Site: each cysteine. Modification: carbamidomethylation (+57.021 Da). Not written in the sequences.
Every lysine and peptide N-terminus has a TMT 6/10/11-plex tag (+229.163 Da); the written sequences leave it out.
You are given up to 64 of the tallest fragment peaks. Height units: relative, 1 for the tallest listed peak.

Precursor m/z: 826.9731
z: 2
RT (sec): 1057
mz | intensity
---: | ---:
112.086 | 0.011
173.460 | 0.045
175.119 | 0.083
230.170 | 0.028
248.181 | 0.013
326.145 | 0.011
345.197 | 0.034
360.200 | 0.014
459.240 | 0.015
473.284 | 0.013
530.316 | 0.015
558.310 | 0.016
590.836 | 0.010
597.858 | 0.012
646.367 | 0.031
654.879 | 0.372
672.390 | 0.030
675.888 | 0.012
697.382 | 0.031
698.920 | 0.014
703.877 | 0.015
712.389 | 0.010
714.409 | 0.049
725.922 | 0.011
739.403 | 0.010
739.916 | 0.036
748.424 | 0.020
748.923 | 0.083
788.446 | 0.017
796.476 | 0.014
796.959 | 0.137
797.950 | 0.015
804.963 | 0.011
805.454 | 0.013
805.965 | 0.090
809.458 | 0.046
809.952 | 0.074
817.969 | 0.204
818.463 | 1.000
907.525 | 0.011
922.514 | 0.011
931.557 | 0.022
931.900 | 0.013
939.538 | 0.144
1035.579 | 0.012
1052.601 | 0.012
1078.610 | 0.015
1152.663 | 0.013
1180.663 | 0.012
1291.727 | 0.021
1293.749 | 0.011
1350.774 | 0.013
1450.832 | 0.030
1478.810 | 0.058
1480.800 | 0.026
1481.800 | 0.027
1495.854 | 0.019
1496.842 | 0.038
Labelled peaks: imm R-NH3 at 112.086, y1 at 175.119, whole tag at 230.170, b1 at 345.197, y3 at 360.200, b2 at 459.240, y4 at 473.284, a3 at 530.316, b3 at 558.310, b8++ at 590.836, y10++ at 597.858, y11-NH3++ at 646.367, y11++ at 654.879, b10++ at 675.888, b4-NH3 at 697.382, b4 at 714.409, b11++ at 739.916, parent-H2O++ at 817.969, parent-NH3++ at 818.463, b6-NH3 at 907.525, y8-NH3 at 922.514, y8 at 939.538, b7-NH3 at 1035.579, b7 at 1052.601, y9-NH3 at 1078.610, a8 at 1152.663, b8 at 1180.663, y11-NH3 at 1291.727, b9 at 1293.749, b10 at 1350.774
Candidate: DNVRPLQQLGQR, 0.99
Chemical formula: C67[13C]4H122N23[15N]O21 | Theoretical neutral mass: 1651.9321 Da | Share of listed intensity explained: 71% | Bond coverage: 9 of 11 | Protein: Carbonic anhydrase 4 (CA4, P22748) | Measured neutral mass: 1651.932 Da

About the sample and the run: The sample was prepared from Homo sapiens. Recorded for this sample: material: sperm from semen; clinical group: normal. The digest was prepared with trypsin. Instrument: Orbitrap Fusion (fragmentation by HCD).